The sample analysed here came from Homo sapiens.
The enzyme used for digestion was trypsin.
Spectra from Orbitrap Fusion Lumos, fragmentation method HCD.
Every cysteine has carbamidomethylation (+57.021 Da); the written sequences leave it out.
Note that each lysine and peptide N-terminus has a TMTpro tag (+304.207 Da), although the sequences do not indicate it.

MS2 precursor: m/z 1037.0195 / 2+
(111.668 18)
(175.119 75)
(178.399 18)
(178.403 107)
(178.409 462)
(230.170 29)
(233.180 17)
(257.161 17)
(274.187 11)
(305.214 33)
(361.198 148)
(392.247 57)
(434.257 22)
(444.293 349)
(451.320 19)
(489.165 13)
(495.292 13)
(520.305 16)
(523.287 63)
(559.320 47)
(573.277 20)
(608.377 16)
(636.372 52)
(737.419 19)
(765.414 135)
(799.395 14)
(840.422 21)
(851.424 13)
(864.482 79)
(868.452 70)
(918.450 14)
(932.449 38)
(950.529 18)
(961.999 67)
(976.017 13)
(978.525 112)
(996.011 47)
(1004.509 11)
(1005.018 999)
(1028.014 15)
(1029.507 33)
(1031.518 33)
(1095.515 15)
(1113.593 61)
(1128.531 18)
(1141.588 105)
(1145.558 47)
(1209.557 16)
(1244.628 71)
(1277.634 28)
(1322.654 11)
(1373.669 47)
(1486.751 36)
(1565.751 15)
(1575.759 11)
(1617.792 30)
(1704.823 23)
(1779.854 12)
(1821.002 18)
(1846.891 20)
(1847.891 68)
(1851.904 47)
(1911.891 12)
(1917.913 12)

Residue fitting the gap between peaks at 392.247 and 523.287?
The residue matching the gap of 131.040 is methionine (M), residue mass 131.040.

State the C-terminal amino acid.
Arginine [R].

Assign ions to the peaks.
y1 at 175.119; y2 at 274.187; y4 at 444.293; y5 at 559.320; y8 at 932.449; y9 at 1095.515; y10 at 1209.557; b1 at 392.247; b2 at 523.287; b3 at 636.372; b4 at 765.414; b5 at 864.482; b6 at 978.525; b7 at 1141.588; y2-NH3 at 257.161; y8-CH4SO at 868.452; y9-CH4SO at 1031.518; y10-CH4SO at 1145.558; y11-CH4SO at 1244.628; y12-CH4SO at 1373.669; y13-CH4SO at 1486.751; y14-CH4SO at 1617.792; b11-CH4SO at 1565.751; a2 at 495.292; a3 at 608.377; a4 at 737.419; a6 at 950.529; a7 at 1113.593; prec-CH4SO++ at 1005.018; prec-H2O++ at 1028.014; PM(ox)EN(deam) internal at 489.165; tag ion at 305.214

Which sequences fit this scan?
SMLEVNYPM(ox)EN(deam)GIVR (confidence 98%)

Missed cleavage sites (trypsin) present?
Zero missed sites.

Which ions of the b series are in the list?
b1, b2, b3, b4, b5, b6 and b7.